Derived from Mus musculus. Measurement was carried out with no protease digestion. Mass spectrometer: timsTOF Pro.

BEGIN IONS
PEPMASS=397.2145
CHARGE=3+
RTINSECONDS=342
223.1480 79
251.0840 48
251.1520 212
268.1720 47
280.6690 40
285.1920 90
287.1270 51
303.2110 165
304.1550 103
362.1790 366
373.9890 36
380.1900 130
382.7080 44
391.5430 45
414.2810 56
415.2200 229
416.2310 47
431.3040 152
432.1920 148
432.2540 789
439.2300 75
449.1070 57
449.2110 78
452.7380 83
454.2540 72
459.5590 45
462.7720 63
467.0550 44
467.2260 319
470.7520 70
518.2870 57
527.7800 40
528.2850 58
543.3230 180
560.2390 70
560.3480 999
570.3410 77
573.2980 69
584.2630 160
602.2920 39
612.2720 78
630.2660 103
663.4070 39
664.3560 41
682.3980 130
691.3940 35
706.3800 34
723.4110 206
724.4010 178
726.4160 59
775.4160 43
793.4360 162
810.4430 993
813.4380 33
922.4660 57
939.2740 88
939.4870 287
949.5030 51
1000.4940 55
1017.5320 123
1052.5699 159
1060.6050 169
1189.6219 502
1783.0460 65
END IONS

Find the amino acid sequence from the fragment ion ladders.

The precursor's neutral mass is 1188.622 Da, given m/z 397.2145 and charge 3+.

The y series goes from the C-terminus, and its starting value is water plus a proton (19.018):
y(n) 432.2540: +413.2362 = a gap, left open
y(n) 560.3480: +128.0940 = K
y(n) 723.4110: +163.0630 = Y
y(n) 810.4430: +87.0320 = S
y(n) 939.4870: +129.0440 = E
y(n) 1052.5699: +113.0829 = L/I
Intact peptide (MH+) less the final y ion: 137.06 = H

Starting from a proton (1.007), the b series reads from the N-terminus:
b2 251.1520: +250.1447 = a gap that may be H + L/I (this step gives no order)
b3 380.1900: +129.0380 = E
b4 467.2260: +87.0360 = S

Sequence with mass gaps: HLESYK<gap 413.2362>. Any L could be I.

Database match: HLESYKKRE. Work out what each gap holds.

Gap 413.2362 -> KRE (413.239)
The whole peptide comes to 1188.625 Da, against 1188.622 measured.

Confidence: near certain
Assigned peaks:
- 251.1520: b2
- 362.1790: b3-H2O
- 380.1900: b3
- 391.5430: precursor-NH3^3
- 432.2540: y3
- 439.2300: a4
- 449.2110: b4-H2O
- 467.2260: b4
- 543.3230: y4-NH3
- 560.3480: y4
- 612.2720: b5-H2O
- 706.3800: y5-NH3
- 723.4110: y5
- 810.4430: y6
- 922.4660: y7-NH3
- 939.4870: y7
- 1052.5699: y8
- 1189.6219: precursor